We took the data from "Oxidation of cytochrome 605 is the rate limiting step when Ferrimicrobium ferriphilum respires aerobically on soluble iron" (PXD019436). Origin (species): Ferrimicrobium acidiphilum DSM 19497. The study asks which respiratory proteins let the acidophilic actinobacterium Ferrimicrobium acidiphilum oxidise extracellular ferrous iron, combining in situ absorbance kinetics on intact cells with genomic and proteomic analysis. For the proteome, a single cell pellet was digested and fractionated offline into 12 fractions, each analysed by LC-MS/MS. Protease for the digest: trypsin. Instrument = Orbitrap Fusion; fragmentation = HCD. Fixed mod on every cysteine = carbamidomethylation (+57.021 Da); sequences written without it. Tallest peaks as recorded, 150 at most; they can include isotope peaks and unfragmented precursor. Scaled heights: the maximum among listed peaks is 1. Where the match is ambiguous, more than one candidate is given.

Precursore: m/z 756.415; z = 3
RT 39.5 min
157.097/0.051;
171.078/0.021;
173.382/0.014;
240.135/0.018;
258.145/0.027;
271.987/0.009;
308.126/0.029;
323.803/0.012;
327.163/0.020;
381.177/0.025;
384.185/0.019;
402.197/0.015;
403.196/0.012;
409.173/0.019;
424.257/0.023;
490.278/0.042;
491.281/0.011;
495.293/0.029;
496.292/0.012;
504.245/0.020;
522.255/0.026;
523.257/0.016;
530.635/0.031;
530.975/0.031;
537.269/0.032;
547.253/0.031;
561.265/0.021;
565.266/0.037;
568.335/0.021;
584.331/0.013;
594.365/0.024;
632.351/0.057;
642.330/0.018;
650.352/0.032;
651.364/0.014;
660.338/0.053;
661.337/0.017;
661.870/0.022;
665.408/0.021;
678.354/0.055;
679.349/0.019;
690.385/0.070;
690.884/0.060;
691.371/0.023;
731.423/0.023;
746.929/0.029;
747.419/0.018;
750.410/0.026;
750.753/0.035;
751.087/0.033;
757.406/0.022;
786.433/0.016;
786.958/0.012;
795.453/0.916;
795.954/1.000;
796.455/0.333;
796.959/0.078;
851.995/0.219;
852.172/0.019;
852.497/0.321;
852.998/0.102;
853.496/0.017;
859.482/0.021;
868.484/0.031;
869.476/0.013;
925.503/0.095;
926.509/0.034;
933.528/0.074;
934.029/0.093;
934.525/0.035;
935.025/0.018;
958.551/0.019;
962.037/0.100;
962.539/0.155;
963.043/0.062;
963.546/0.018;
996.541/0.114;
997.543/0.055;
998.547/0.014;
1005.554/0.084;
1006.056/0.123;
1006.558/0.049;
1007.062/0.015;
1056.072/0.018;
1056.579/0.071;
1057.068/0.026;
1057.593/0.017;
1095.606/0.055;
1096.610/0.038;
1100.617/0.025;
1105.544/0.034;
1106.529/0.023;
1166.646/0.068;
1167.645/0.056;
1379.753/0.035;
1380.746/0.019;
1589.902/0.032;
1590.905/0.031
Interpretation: GVTSGYLPLGGVAVAGHVAAPFAR
Certainty: almost certain, 99%
Alternative assignments: none in contention
Mods: none
Formula: C104H163N29O28
Calculated mass: 2266.2222 Da
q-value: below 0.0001
Protein: L-lysine--8-amino-7-oxononanoate transaminase (bioK2, A0A0D8FS89)
Location: 257-280
Species: Ferrimicrobium acidiphilum
Neutral mass: 2266.223 Da
Order not shown by the fragments: G1-V2, G11-V12, P21-R24
Fragment annotation: 795.954 (y(17)²⁺ M+1), 795.453 (y(17)²⁺), 796.455 (y(17)²⁺ M+2), 852.497 (y(18)²⁺ M+1), 851.995 (y(18)²⁺), 962.539 (y(20)²⁺ M+1), 1006.056 (y(21)²⁺ M+1), 996.541 (y(10)), 852.998 (y(18)²⁺ M+2), 962.037 (y(20)²⁺), 925.503 (y(9)), 934.029 (y(19)²⁺ M+1), 1005.554 (y(21)²⁺), 796.959 (y(17)²⁺ M+3), 933.528 (y(19)²⁺), 690.385 (y(15)²⁺), 1166.646 (y(12)), 963.043 (y(20)²⁺ M+2), 690.884 (y(15)²⁺ M+1), 632.351 (y(6)), 1167.645 (y(12) M+1), 678.354 (b(7)), 1095.606 (y(11)), 997.543 (y(10) M+1), 660.338 (b(7)-H2O), 157.097 (b(2)), 1006.558 (y(21)²⁺ M+2), 490.278 (y(4)), 1096.610 (y(11) M+1), 565.266 (b(6)), 934.525 (y(19)²⁺ M+2), 1379.753 (y(15)), 926.509 (y(9) M+1), 537.269 (a(6)), 1589.902 (y(17)), 650.352 (a(7)), 868.484 (y(8)), 547.253 (b(6)-H2O), 1590.905 (y(17) M+1), 308.126 (internal SGY), 495.293 (internal PLGGVA), 746.929 (y(16)²⁺), 258.145 (b(3)), 750.410 (p-H2O³⁺), 424.257 (internal PLGGV), 731.423 (y(7)), 661.870 (y(14)²⁺), 327.163 (b(4)-H2O), 384.185 (b(5)-H2O), 409.173 (internal TSGY), 1380.746 (y(15) M+1), 240.135 (b(3)-H2O), 963.546 (y(20)²⁺ M+3), 935.025 (y(19)²⁺ M+3), 1056.072 (y(22)²⁺), 853.496 (y(18)²⁺ M+3), 661.337 (b(7)-H2O M+1), 1007.062 (y(21)²⁺ M+3), 402.197 (b(5)), 998.547 (y(10) M+2), 496.292 (internal PLGGVA M+1), 491.281 (y(4) M+1)